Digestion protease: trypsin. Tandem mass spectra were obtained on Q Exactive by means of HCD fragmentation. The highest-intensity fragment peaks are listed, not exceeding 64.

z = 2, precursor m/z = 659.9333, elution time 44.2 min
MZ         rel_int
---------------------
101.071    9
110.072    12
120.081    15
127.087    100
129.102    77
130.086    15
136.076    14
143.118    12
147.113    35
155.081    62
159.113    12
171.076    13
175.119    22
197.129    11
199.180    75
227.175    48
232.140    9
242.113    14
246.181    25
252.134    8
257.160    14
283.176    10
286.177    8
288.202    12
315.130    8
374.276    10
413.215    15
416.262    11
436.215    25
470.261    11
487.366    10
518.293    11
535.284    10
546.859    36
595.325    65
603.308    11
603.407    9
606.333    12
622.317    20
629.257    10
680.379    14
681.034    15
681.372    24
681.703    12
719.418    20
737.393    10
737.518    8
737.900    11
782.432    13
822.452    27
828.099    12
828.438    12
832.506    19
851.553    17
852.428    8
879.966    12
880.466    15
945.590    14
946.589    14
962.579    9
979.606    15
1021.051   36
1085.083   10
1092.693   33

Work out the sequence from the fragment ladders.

With m/z 659.9333 and charge 2+, the precursor has a neutral mass of 1317.852 Da.

y ladder from the C-terminus, baseline water + proton = 19.018:
y1 147.113: +128.095 = K
y2 246.181: +99.068 = V
y3 374.276: +128.095 = K
y4 487.366: +113.090 = L/I
y? 851.553: +364.187 = an unread stretch
y? 979.606: +128.053 = Q
y? 1092.693: +113.087 = L/I
The gap from the last y ion to the whole peptide (MH+) is 226.17, which corresponds to a gap consistent with L/I + L/I

b series, read from the N-terminus, beginning at a proton (1.007):
b2 227.175: +226.168 = a gap consistent with L/I + L/I
b? 719.418: +492.243 = an unread stretch
b? 832.506: +113.088 = L/I
b? 945.590: +113.084 = L/I
Interval from the last b ion to the full peptide (MH+ less H2O): 355.26 = an unread stretch

Across the two ladders, b 719.418 to the complement of y 851.553: 251.10 = maybe H + N; order not shown

Sequence with mass gaps: (226.168 Da)LQ(251.10 Da)LLKVK. Any L could be I.

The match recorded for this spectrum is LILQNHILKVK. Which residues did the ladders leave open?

226.168 Da is LI, whose residues add up to 226.168.
251.10 Da is NH, whose residues add up to 251.102.
Whole peptide: calculated 1317.850 Da, measured 1317.852.

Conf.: 99%
Peak identities:
101.071,imm Q
110.072,imm H
129.102,y1-H2O
130.086,y1-NH3
147.113,y1
199.180,a2
227.175,b2
246.181,y2
374.276,y3
487.366,y4
719.418,b6
832.506,b7
851.553,y7
945.590,b8
946.589,b8 M+1
962.579,y8-NH3
979.606,y8
1092.693,y9